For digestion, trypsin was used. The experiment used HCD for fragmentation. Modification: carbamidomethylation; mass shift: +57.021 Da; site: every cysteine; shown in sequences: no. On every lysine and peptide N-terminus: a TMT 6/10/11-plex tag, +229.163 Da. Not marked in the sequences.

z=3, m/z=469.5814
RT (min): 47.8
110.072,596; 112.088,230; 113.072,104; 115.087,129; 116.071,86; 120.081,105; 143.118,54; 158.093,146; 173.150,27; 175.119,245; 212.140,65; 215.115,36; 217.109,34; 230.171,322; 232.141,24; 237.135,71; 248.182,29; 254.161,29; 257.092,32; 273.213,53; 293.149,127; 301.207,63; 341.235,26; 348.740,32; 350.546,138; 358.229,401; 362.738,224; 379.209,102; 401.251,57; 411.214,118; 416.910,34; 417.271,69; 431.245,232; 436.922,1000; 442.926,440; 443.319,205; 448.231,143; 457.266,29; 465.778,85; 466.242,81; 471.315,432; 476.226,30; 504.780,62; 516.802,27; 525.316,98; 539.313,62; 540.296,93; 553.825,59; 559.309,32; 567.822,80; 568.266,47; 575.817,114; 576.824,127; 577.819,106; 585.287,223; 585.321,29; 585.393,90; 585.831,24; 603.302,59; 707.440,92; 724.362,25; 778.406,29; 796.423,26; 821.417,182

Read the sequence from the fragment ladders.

In neutral form, the 3+ precursor at m/z 469.5814 has a mass of 1405.722 Da.

y ions read from the C-terminal end; the starting point is water plus a proton (19.018):
y1 175.119: +156.101 = R
y2 232.141: +57.022 = G
y3 379.209: +147.068 = F
From the last y ion up to MH+: 1027.52 = a stretch that the mass alone does not identify

b series, N-terminal end first, starting from the mass of a proton (1.007):
b1 301.207: +300.200 = A with the terminal +229.16
b2 358.229: +57.022 = G
b3 471.315: +113.086 = L/I

From b 471.315, y 379.209 and the neutral mass: 557.21 = a stretch that the mass alone does not identify

What the steps support is AGL[gap 557.21]FGR; they leave the rest open. Read L as L or I.

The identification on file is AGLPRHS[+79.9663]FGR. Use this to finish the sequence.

PRHS[+79.9663] accounts for the 557.21 gap (calc. 557.211).
The peptide's calculated mass is 1405.718 Da.

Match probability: 0.99
Fragment assignments: H immonium 110.072; R-NH3 immonium 112.088; F immonium 120.081; y1-NH3 158.093; y1 175.119; y2-NH3 215.115; cleaved tag 230.171; y2 232.141; int(PR) 254.161; a1 273.213; y5-H3PO4++ 293.149; b1 301.207; b2 358.229; b5++ 362.738; y3 379.209; parent-H3PO4+++ 436.922; a3 443.319; y4-H3PO4 448.231; b7-H3PO4++ 465.778; b3 471.315; y9-H3PO4++ 504.780; b8-H3PO4++ 539.313; b9-H3PO4++ 567.822; y5-H3PO4 585.287; b5-NH3 707.440